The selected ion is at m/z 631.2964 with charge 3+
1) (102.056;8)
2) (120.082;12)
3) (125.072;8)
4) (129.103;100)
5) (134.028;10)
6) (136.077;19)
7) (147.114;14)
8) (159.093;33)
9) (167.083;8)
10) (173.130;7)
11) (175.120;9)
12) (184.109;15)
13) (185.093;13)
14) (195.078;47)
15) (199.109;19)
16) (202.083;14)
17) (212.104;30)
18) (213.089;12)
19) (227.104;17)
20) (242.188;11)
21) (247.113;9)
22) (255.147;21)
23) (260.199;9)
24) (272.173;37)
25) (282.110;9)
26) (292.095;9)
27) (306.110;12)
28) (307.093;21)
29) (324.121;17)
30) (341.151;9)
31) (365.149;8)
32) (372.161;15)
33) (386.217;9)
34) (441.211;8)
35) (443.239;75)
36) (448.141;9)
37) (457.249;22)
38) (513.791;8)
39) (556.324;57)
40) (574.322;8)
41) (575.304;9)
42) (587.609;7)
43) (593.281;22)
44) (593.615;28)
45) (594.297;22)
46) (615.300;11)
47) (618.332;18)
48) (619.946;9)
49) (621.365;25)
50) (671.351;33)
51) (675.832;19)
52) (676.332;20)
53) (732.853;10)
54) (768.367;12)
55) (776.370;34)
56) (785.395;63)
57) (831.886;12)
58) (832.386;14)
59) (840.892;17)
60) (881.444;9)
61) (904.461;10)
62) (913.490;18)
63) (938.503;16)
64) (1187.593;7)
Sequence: NPESN[Deamidated]YC[Carbamidomethyl]LKNDLGNPR
Conf.: 99%
Mods: deamidation on N5 and carbamidomethylation on C7; Formula: C78H122N24O29S; Monoisotopic mass: 1890.8530 Da; Backbone bonds with an ion: 13 of 15; Residues the ladder does not order: N5-C7
Fragment ions:
1) (102.056;8) [immonium E]
2) (120.082;12) [n/a]
3) (125.072;8) [n/a]
4) (129.103;100) [n/a]
5) (134.028;10) [n/a]
6) (136.077;19) [immonium Y]
7) (147.114;14) [n/a]
8) (159.093;33) [n/a]
9) (167.083;8) [n/a]
10) (173.130;7) [n/a]
11) (175.120;9) [y1+]
12) (184.109;15) [a2+]
13) (185.093;13) [n/a]
14) (195.078;47) [b2-NH3+]
15) (199.109;19) [internal PE-CO]
16) (202.083;14) [n/a]
17) (212.104;30) [b2+]
18) (213.089;12) [n/a]
19) (227.104;17) [internal PE]
20) (242.188;11) [internal LK]
21) (247.113;9) [n/a]
22) (255.147;21) [y2-NH3+]
23) (260.199;9) [n/a]
24) (272.173;37) [y2+]
25) (282.110;9) [n/a]
26) (292.095;9) [n/a]
27) (306.110;12) [n/a]
28) (307.093;21) [n/a]
29) (324.121;17) [b3-NH3+]
30) (341.151;9) [b3+]
31) (365.149;8) [n/a]
32) (372.161;15) [n/a]
33) (386.217;9) [y3+]
34) (441.211;8) [n/a]
35) (443.239;75) [y4+]
36) (448.141;9) [n/a]
37) (457.249;22) [y8++]
38) (513.791;8) [y9++]
39) (556.324;57) [y5+]
40) (574.322;8) [n/a]
41) (575.304;9) [n/a]
42) (587.609;7) [n/a]
43) (593.281;22) [y15+++]
44) (593.615;28) [y15+++ M+1]
45) (594.297;22) [n/a]
46) (615.300;11) [n/a]
47) (618.332;18) [n/a]
48) (619.946;9) [n/a]
49) (621.365;25) [n/a]
50) (671.351;33) [y6+]
51) (675.832;19) [n/a]
52) (676.332;20) [n/a]
53) (732.853;10) [y12++]
54) (768.367;12) [y7-NH3+]
55) (776.370;34) [y13++]
56) (785.395;63) [y7+]
57) (831.886;12) [y14-H2O++]
58) (832.386;14) [y14-NH3++]
59) (840.892;17) [y14++]
60) (881.444;9) [n/a]
61) (904.461;10) [n/a]
62) (913.490;18) [y8+]
63) (938.503;16) [n/a]
64) (1187.593;7) [n/a]

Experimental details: Sample origin: Homo sapiens. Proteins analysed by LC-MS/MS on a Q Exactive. Sample conditions: method: Q Exactive, LC-MS/MS. The proteins were cleaved with trypsin. Fragmentation mode: HCD.